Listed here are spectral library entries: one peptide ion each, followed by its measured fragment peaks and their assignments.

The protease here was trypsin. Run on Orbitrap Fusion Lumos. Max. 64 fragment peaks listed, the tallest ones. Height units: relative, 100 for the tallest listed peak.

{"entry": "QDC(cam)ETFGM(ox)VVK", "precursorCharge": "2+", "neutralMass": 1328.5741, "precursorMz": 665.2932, "mz_array": [101.071, 102.054, 129.102, 130.086, 133.043, 147.113, 171.076, 178.214, 181.060, 198.087, 199.071, 216.098, 226.083, 227.066, 244.092, 246.181, 282.106, 290.081, 345.251, 359.102, 387.096, 404.128, 410.651, 425.135, 451.198, 453.900, 466.267, 484.276, 485.303, 494.257, 512.269, 549.306, 599.176, 599.394, 617.187, 632.381, 641.308, 647.331, 656.311, 656.797, 696.374, 733.428, 797.424, 800.385, 801.375, 818.408, 820.295, 827.393, 844.458, 862.467, 903.320, 908.462, 917.472, 926.463, 956.437, 967.324, 968.313, 1002.400, 1022.494, 1040.534, 1084.483, 1086.492, 1165.479, 1247.574], "intensity_array": [33.2, 19.6, 44.8, 43.2, 54.0, 92.8, 15.4, 15.9, 22.0, 12.4, 63.3, 15.9, 31.4, 26.1, 35.6, 61.3, 14.2, 20.3, 19.2, 20.6, 84.6, 13.5, 13.7, 13.1, 12.7, 12.3, 17.1, 50.2, 19.8, 13.6, 32.0, 48.2, 13.3, 17.2, 13.7, 45.4, 16.2, 15.8, 33.1, 28.3, 68.3, 62.2, 100.0, 12.6, 13.0, 62.6, 16.3, 16.5, 15.6, 25.4, 30.6, 12.9, 13.3, 48.1, 28.0, 24.6, 14.6, 24.8, 31.8, 17.9, 14.7, 35.6, 14.6, 93.0], "label": ["a(1)", "E immonium", "y(1)-18", "y(1)-17", "C(cam) immonium", "y(1)", "", "", "", "", "", "a(2)", "b(2)-18", "b(2)-17", "b(2)", "y(2)", "", "internal C(cam)E", "y(3)", "", "b(3)-17", "", "", "", "internal FGM(ox)V", "", "", "", "", "", "", "y(5)", "", "", "b(5)-17", "y(6)-64", "", "", "", "", "y(6)", "y(7)-64", "y(7)", "", "", "", "b(7)-18", "", "", "y(8)-64", "", "y(8)-18", "", "y(8)", "", "b(8)-18", "b(8)-17", "", "y(9)-64", "", "", "y(9)", "", ""]}
Confidence in the match: 0.99

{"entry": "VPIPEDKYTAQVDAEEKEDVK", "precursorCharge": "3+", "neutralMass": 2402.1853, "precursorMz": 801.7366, "mz_array": [129.102, 130.086, 136.076, 147.113, 169.133, 183.149, 197.128, 199.107, 211.144, 227.102, 244.128, 246.181, 310.212, 342.129, 361.208, 373.172, 470.224, 472.239, 490.250, 605.292, 615.276, 618.346, 633.287, 702.294, 716.324, 734.337, 747.390, 787.362, 805.377, 817.324, 858.415, 876.425, 916.396, 933.430, 934.439, 947.465, 975.442, 1015.468, 1032.497, 1038.494, 1044.467, 1062.492, 1097.029, 1136.567, 1147.526, 1161.561, 1216.534, 1272.596, 1289.621, 1360.652, 1461.707, 1624.764, 1625.778, 1752.867, 1754.847, 1848.811, 1947.886, 1996.937, 2057.950, 2076.966, 2093.982, 2158.018, 2194.049, 2290.108], "intensity_array": [9.2, 3.5, 2.3, 8.1, 28.7, 14.5, 13.6, 3.1, 35.8, 4.4, 2.7, 18.2, 9.9, 9.5, 3.6, 2.8, 12.1, 2.9, 5.5, 2.5, 8.2, 7.4, 10.7, 5.1, 2.9, 4.9, 7.5, 3.3, 8.7, 5.3, 2.3, 4.7, 11.2, 7.0, 7.9, 17.6, 2.7, 3.4, 7.0, 3.8, 4.8, 27.1, 5.6, 2.9, 7.3, 13.8, 2.4, 3.7, 3.5, 6.8, 9.3, 2.9, 3.8, 7.4, 2.6, 23.6, 8.4, 4.1, 3.9, 9.7, 100.0, 2.9, 2.3, 6.5], "label": ["y(1)-18", "y(1)-17", "Y immonium", "y(1)", "a(2)", "internal PI-28", "b(2)", "internal PE-28", "internal PI", "internal PE", "internal DK", "y(2)", "b(3)", "internal PED", "y(3)", "internal EDK", "internal PEDK", "y(4)-18", "y(4)", "", "", "y(5)", "internal PEDKY", "", "", "internal PEDKYT", "y(6)", "", "", "", "y(7)-18", "y(7)", "", "", "y(16)^2", "y(8)", "", "", "", "y(18)-18^2", "", "y(9)", "", "", "", "y(10)", "", "y(11)-17", "y(11)", "y(12)", "y(13)", "y(14)", "y(14) M+1", "y(15)", "", "", "", "y(17)", "", "y(18)-17", "y(18)", "b(19)", "", ""]}
Confidence in the match: 0.99

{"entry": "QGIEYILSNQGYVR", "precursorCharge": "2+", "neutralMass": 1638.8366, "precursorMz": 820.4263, "mz_array": [101.070, 102.054, 136.075, 141.065, 143.118, 158.091, 168.076, 169.060, 171.112, 175.119, 186.087, 243.133, 249.159, 253.165, 254.150, 265.117, 271.175, 274.186, 281.161, 282.144, 293.112, 299.170, 300.155, 349.149, 383.191, 388.188, 406.196, 410.203, 411.186, 428.213, 463.218, 477.232, 478.193, 494.275, 528.245, 546.254, 563.281, 573.268, 574.251, 591.278, 605.309, 622.327, 658.359, 686.346, 719.355, 736.373, 806.378, 823.403, 918.480, 919.461, 920.477, 935.526, 936.487, 1032.546, 1049.571, 1093.594, 1164.634, 1195.609, 1212.633, 1323.662, 1341.676, 1454.759, 1511.790, 1621.822], "intensity_array": [3.0, 4.5, 6.8, 1.8, 2.3, 3.7, 12.6, 2.9, 2.8, 13.1, 19.9, 9.2, 4.0, 2.0, 18.8, 3.1, 3.0, 3.5, 6.2, 19.0, 3.7, 21.1, 4.5, 1.8, 3.1, 1.9, 4.1, 11.6, 27.3, 7.7, 2.0, 2.5, 2.4, 6.3, 2.0, 5.8, 2.4, 7.3, 12.2, 2.6, 2.4, 5.6, 1.8, 6.5, 2.8, 13.6, 2.3, 60.2, 2.9, 4.5, 1.9, 2.2, 100.0, 2.3, 56.2, 3.3, 2.2, 2.5, 44.4, 5.7, 46.0, 4.1, 3.8, 24.9], "label": ["a(1)", "E immonium", "Y immonium", "", "internal GI-28", "a(2)", "b(2)-18", "b(2)-17", "internal GI", "y(1)", "b(2)", "internal IE", "", "", "", "internal EY-28", "a(3)", "y(2)", "b(3)-18", "b(3)-17", "internal EY", "b(3)", "internal GIE", "internal QGY", "", "internal IEY-18", "internal IEY", "b(4)-18", "b(4)-17", "b(4)", "internal GIEY", "", "", "y(4)", "", "", "a(5)", "b(5)-18", "b(5)-17", "b(5)", "", "y(5)", "", "b(6)-18", "", "y(6)", "y(7)-17", "y(7)", "y(8)-18", "y(8)-17", "", "", "y(8)", "y(9)-17", "y(9)", "", "", "y(10)-17", "y(10)", "y(11)-18", "y(11)", "y(12)", "y(13)", ""]}
Confidence in the match: 0.99

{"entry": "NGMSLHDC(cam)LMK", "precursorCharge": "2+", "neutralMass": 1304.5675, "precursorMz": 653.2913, "mz_array": [104.053, 110.071, 129.102, 130.086, 136.075, 144.077, 147.113, 161.075, 172.071, 249.286, 253.094, 260.199, 261.199, 276.104, 278.152, 279.099, 286.086, 303.112, 372.132, 379.759, 390.144, 392.166, 394.171, 402.184, 408.144, 413.125, 427.138, 444.183, 458.726, 461.237, 502.243, 526.209, 548.289, 551.273, 567.765, 570.339, 596.270, 596.779, 601.266, 617.282, 635.350, 636.277, 644.312, 656.376, 657.253, 666.295, 726.334, 755.326, 793.435, 803.351, 878.459, 898.323, 915.360, 916.444, 937.425, 1000.425, 1003.458, 1004.493, 1028.440, 1029.419, 1053.538, 1159.460, 1288.562, 1304.712], "intensity_array": [14.3, 11.2, 11.4, 8.2, 2.7, 5.0, 17.6, 2.2, 22.4, 2.1, 2.4, 2.6, 3.0, 2.5, 11.1, 2.8, 4.1, 8.7, 4.3, 2.1, 2.9, 11.5, 6.4, 3.7, 4.3, 2.9, 2.3, 2.4, 2.9, 2.1, 8.0, 4.9, 2.6, 7.1, 4.3, 2.6, 3.1, 3.5, 5.0, 3.5, 3.4, 5.1, 2.6, 3.3, 4.4, 18.5, 3.7, 4.1, 2.7, 27.1, 3.0, 4.4, 6.2, 10.3, 2.5, 2.9, 19.4, 6.4, 6.4, 2.3, 2.6, 2.6, 5.9, 100.0], "label": ["M immonium", "H immonium", "y(1)-18", "y(1)-17", "", "a(2)", "y(1)", "", "b(2)", "", "internal HD", "", "", "internal GMS", "y(2)", "", "b(3)-17", "b(3)", "b(4)-18", "", "b(4)", "", "", "y(6)^2", "", "internal HDC(cam)", "", "", "y(7)^2", "", "y(8)^2", "internal LHDC(cam)", "", "y(4)", "y(9)^2", "", "y(10)^2", "", "", "", "", "", "", "", "", "y(5)", "", "b(7)", "", "y(6)", "", "b(8)-17", "b(8)", "y(7)", "", "", "y(8)", "", "b(9)", "", "", "b(10)", "", ""]}
Confidence in the match: 0.99

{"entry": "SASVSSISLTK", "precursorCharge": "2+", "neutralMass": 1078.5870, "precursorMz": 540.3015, "mz_array": [101.070, 104.053, 107.818, 108.933, 110.071, 112.544, 114.404, 120.080, 125.174, 127.086, 129.102, 131.081, 136.075, 141.102, 143.116, 147.112, 155.081, 159.076, 159.113, 169.096, 173.128, 181.055, 183.111, 187.107, 201.086, 201.123, 228.097, 229.119, 240.136, 246.108, 248.160, 256.129, 274.137, 283.143, 284.145, 288.153, 299.171, 311.137, 312.142, 327.165, 352.198, 357.174, 361.241, 369.216, 443.254, 448.275, 452.258, 499.346, 522.281, 561.363, 597.276, 648.392, 693.404, 714.320, 717.418, 735.424, 792.467, 813.426, 834.496, 864.522, 903.497, 921.520, 921.701], "intensity_array": [2.1, 2.4, 1.6, 1.5, 5.0, 1.7, 1.7, 7.4, 1.9, 3.9, 6.7, 48.9, 9.5, 3.6, 1.8, 6.9, 4.5, 32.5, 27.1, 2.1, 6.5, 2.1, 4.1, 8.6, 3.0, 5.4, 22.3, 4.8, 2.5, 14.0, 8.4, 4.8, 3.0, 3.1, 10.5, 2.6, 7.9, 3.7, 8.7, 10.8, 3.9, 3.5, 4.4, 2.4, 3.1, 14.2, 9.8, 3.3, 2.9, 3.1, 3.7, 19.4, 33.9, 2.6, 5.6, 100.0, 4.3, 3.4, 21.9, 3.1, 4.4, 54.2, 3.4], "label": ["", "", "", "", "", "", "", "", "", "", "y(1)-18", "a(2)", "", "", "", "y(1)", "", "b(2)", "internal SV-28", "internal SV-18", "internal SI-28", "", "internal SI-18", "internal SV", "", "internal SI", "b(3)-18", "", "", "b(3)", "y(2)", "internal SVS-18", "internal SVS", "", "", "internal SSI", "", "", "", "b(4)-18", "", "", "y(3)", "", "", "y(4)", "y(9)-18^2", "", "", "y(5)", "", "y(6)", "", "", "y(7)-18", "y(7)", "", "", "y(8)", "", "", "y(9)", ""]}
Confidence in the match: 0.99